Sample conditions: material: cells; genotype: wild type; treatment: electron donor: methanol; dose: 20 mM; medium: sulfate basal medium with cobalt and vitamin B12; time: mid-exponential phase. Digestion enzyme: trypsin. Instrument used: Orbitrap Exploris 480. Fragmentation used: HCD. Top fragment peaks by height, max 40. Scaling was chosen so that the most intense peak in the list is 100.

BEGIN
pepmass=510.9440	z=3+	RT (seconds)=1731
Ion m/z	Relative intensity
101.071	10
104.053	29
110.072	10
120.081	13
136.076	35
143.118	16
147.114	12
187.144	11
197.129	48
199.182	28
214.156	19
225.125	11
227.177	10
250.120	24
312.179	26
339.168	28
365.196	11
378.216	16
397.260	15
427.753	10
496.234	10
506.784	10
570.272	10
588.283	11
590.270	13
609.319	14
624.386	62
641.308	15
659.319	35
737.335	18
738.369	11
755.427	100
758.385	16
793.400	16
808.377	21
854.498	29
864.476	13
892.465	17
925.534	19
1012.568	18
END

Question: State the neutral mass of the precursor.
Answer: Take the m/z, subtract 1.00728, multiply what remains by 3, and you get 1529.810 Da.

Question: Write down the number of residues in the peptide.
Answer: 13 residues long.

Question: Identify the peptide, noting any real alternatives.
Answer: QLNYSAVMLNHLK (99%)

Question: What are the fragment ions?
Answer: 755.427 [y6] | 624.386 [y5] | 136.076 [imm(Y)] | 659.319 [b6-H2O] | 854.498 [y7] | 104.053 [imm(M)] | 339.168 [b3-NH3] | 925.534 [y8] | 214.156 [a2] | 1012.568 [y9] | 378.216 [y6++] | 758.385 [b7-H2O] | 397.260 [y3] | 147.114 [y1] | 588.283 [b5-H2O] | 225.125 [b2-NH3] | 365.196 [internal-LNH] | 496.234 [internal-MLNH] | 110.072 [imm(H)] | 101.071 [a1] | 506.784 [y9++] | 427.753 [y7++]

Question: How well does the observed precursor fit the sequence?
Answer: Calculated m/z 510.9414 implies an error of +5.0 ppm.

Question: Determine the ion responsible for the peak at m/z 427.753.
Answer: The ion y7++ gives the peak at m/z 427.753; it corresponds to the last 7 residues (VMLNHLK), charge 2+.